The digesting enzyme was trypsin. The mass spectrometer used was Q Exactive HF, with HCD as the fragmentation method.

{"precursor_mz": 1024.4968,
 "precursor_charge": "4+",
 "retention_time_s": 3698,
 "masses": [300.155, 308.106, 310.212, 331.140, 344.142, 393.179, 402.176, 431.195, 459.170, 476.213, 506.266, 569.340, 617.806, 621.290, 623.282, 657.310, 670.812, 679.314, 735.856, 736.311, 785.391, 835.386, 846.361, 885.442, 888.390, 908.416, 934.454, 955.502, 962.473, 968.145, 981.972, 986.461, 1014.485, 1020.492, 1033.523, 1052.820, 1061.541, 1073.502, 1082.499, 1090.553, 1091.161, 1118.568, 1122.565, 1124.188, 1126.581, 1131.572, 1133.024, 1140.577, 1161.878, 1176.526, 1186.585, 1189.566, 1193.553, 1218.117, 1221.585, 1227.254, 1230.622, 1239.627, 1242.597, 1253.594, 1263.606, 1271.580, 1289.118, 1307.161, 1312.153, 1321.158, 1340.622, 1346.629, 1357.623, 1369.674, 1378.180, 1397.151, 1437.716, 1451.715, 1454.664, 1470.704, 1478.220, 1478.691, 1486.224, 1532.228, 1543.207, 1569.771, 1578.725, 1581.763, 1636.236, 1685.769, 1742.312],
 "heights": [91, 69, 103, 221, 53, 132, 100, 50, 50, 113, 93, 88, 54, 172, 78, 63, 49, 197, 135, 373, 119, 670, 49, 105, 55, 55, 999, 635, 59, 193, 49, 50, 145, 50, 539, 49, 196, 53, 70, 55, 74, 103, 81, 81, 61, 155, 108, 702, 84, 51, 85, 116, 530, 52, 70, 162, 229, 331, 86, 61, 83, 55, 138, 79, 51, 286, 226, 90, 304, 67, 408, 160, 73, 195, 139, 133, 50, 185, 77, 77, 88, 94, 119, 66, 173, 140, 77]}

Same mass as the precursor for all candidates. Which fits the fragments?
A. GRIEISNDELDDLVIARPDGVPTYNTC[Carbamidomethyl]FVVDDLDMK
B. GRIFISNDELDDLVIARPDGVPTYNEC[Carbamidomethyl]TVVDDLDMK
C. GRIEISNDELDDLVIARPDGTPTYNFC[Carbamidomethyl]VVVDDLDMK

It is C, GRIEISNDELDDLVIARPDGTPTYNFC[Carbamidomethyl]VVVDDLDMK. b and y ions matched in the spectrum: 21 for A, 8 for B and 32 for C.

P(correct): 0.99
Peak identities: TPT internal = 300.155; FC[Carbamidomethyl] internal = 308.106; LDD internal = 344.142; y3 = 393.179; DDLD internal = 459.170; PTYN internal = 476.213; y4 = 506.266; b5 = 569.340; y5 = 621.290; PTYNF internal = 623.282; y11++ = 670.812; b12++ = 679.314; b13++ = 735.856; y6 = 736.311; b14++ = 785.391; y7 = 835.386; b8 = 885.442; y15++ = 908.416; y8 = 934.454; b17++ = 955.502; b26+++ = 968.145; b9 = 1014.485; y9 = 1033.523; b19++ = 1061.541; b21-H2O++ = 1131.572; b21++ = 1140.577; y10-NH3 = 1176.526; y10 = 1193.553; b23-H2O++ = 1230.622; b23++ = 1239.627; b11 = 1242.597; y22++ = 1263.606; b24-H2O++ = 1312.153; b24++ = 1321.158; y11 = 1340.622; b12 = 1357.623; y24++ = 1369.674; b25++ = 1378.180; b26++ = 1451.715; y12 = 1454.664; b13 = 1470.704; b14 = 1569.771